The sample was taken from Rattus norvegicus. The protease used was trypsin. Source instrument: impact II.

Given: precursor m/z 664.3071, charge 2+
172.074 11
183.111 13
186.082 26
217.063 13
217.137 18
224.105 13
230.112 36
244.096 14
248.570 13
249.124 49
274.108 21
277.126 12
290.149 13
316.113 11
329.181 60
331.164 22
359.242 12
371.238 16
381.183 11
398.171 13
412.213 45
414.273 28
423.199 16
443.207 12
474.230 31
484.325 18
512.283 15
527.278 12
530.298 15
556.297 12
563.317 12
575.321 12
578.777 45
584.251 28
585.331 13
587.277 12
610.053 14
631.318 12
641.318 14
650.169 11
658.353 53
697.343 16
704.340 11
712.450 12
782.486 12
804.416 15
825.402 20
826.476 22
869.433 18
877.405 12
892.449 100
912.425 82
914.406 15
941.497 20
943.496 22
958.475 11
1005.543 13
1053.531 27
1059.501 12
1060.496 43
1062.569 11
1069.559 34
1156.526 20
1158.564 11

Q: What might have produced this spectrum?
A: GNPFSQLYMDR
Match confidence: 99%

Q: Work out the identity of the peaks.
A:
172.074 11 b2
183.111 13 ?
186.082 26 ?
217.063 13 ?
217.137 18 ?
224.105 13 ?
230.112 36 ?
244.096 14 ?
248.570 13 ?
249.124 49 ?
274.108 21 ?
277.126 12 ?
290.149 13 y2
316.113 11 ?
329.181 60 ?
331.164 22 ?
359.242 12 ?
371.238 16 ?
381.183 11 ?
398.171 13 ?
412.213 45 ?
414.273 28 ?
423.199 16 ?
443.207 12 ?
474.230 31 ?
484.325 18 ?
512.283 15 ?
527.278 12 ?
530.298 15 ?
556.297 12 ?
563.317 12 ?
575.321 12 ?
578.777 45 y9++
584.251 28 y4
585.331 13 ?
587.277 12 ?
610.053 14 ?
631.318 12 ?
641.318 14 ?
650.169 11 ?
658.353 53 ?
697.343 16 y5
704.340 11 ?
712.450 12 ?
782.486 12 ?
804.416 15 ?
825.402 20 y6
826.476 22 ?
869.433 18 ?
877.405 12 ?
892.449 100 ?
912.425 82 y7
914.406 15 ?
941.497 20 ?
943.496 22 ?
958.475 11 ?
1005.543 13 ?
1053.531 27 ?
1059.501 12 y8
1060.496 43 ?
1062.569 11 ?
1069.559 34 ?
1156.526 20 y9
1158.564 11 ?

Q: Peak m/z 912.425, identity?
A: m/z 912.425 is labelled y7, which refers to the last 7 residues (SQLYMDR), charge 1+.

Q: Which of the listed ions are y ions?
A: y2, y4, y5, y6, y7, y8 and y9.

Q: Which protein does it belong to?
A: Aldo-keto reductase family 7 member A3 (Akr7a3, P38918), residues 221 to 231.